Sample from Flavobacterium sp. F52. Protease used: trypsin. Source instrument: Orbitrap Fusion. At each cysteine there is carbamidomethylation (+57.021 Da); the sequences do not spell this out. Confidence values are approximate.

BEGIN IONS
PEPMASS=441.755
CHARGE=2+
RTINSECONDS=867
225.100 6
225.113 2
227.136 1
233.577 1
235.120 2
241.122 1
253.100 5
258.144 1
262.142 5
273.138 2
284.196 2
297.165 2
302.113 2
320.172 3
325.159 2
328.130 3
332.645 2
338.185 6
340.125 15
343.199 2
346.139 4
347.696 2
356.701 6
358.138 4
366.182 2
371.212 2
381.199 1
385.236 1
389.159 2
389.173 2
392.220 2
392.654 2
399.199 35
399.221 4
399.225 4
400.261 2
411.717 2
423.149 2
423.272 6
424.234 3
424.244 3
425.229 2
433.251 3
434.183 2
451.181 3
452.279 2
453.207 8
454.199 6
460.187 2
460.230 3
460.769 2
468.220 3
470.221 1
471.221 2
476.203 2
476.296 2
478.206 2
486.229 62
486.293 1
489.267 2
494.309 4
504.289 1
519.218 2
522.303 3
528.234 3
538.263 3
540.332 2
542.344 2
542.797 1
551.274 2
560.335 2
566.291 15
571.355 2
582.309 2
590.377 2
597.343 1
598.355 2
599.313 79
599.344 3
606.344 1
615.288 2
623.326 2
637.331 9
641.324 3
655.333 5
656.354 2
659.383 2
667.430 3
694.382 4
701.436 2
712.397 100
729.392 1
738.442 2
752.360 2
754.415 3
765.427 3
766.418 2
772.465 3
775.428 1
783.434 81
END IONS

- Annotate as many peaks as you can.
  internal-SH at 225.100 | y(2) at 262.142 | b(3) at 284.196 | internal-SHD at 340.125 | y(6)-H2O^2+ at 347.696 | y(6)^2+ at 356.701 | y(7)^2+ at 392.220 | y(3) at 399.199 | internal-LSHD at 453.207 | y(4)-H2O at 468.220 | y(4) at 486.229 | y(5) at 599.313 | y(6)-H2O at 694.382 | y(6) at 712.397 | y(7)-H2O at 765.427 | y(7) at 783.434

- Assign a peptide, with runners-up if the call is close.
  VALLSHDK
Certainty: 99%

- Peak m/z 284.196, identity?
  The peak at m/z 284.196 is the ion b(3), which here means the first 3 residues (VAL), charge 1+.

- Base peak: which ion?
  The identity of the m/z 712.397 peak is y(6): the last 6 residues (LLSHDK), charge 1+.